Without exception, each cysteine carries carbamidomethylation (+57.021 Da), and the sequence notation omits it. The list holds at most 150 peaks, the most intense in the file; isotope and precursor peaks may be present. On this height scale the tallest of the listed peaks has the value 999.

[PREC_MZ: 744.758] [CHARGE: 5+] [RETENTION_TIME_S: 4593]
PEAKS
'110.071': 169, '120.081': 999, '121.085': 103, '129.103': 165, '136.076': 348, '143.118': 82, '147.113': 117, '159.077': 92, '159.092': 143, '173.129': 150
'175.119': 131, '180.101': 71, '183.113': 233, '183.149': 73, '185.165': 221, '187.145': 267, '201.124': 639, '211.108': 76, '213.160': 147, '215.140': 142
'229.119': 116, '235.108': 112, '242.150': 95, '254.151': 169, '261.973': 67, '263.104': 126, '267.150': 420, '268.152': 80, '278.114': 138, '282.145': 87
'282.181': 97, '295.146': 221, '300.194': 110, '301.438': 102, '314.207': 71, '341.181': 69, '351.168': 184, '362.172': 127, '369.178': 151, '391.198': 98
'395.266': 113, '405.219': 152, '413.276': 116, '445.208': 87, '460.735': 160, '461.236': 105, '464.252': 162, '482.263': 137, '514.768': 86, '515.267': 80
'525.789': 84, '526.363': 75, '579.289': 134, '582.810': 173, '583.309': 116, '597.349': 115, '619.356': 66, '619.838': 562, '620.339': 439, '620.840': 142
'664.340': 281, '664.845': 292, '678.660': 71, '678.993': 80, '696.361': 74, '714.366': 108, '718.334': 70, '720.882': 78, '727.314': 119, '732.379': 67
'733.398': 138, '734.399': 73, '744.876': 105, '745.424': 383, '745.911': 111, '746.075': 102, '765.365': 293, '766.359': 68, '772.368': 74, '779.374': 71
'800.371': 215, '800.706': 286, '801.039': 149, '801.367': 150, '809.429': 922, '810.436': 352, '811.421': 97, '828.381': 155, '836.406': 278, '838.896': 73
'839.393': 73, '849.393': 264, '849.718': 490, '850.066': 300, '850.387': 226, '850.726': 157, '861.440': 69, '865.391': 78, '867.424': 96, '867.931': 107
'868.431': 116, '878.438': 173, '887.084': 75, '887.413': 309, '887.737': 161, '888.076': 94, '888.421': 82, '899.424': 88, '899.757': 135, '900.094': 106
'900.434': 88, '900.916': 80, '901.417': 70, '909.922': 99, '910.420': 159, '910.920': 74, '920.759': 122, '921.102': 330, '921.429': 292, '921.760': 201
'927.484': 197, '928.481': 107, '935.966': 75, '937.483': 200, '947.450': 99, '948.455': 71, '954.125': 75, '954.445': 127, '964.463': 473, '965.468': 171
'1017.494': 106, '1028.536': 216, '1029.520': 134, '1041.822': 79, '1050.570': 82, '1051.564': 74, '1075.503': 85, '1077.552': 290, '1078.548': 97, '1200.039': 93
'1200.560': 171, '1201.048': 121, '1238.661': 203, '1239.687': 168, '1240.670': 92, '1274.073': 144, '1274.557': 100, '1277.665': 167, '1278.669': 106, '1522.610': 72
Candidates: {"EVASLVDFVTIM[Oxidation]SYDYHGHWDPITGHNSPLFR": "90%"}
Chemical formula: C170H243N43O50S
Bonds covered: 16 of 31
Source protein: chitinase (chia.1, Q7ZVF1)
Neutral mass: 3718.754 Da
Peak annotations:
120.081 F immonium
201.124 a2
619.838 y11^2
620.339 y11^2 13C
136.076 Y immonium
800.706 y20^3 13C
849.393 y21^3
1028.536 y9
800.371 y20^3
1238.661 y11
927.484 y8
110.071 H immonium
464.252 y8^2
369.178 b4-H2O
801.367 y20^3 13C3
801.039 y20^3 13C2
159.092 W immonium
620.840 y11^2 13C2
733.398 y6
482.263 b5-H2O
175.119 y1
362.172 internal VDF
920.759 y23^3
229.119 b2
868.431 y15^2 13C2
300.194 internal SLV
714.366 b7
928.481 y8 13C
867.931 y15^2 13C
1017.494 y17^2
121.085 F immonium 13C
282.181 internal SLV-H2O
867.424 y15^2
1200.039 y20^2
282.145 b3-H2O
514.768 y9^2
515.267 y9^2 13C
678.993 y17^3 13C
211.108 b2-H2O
887.084 y22^3
935.966 y16^2
696.361 b7-H2O
734.399 y6 13C
678.660 y17^3
314.207 internal VTI
861.440 b8
619.356 y5

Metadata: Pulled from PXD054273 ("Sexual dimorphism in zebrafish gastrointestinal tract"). The sample was taken from Danio rerio. Recorded for this sample: material: gastrointestinal tract. Protease used: trypsin. The measurements used Q Exactive HF as the mass spectrometer and HCD for fragmentation.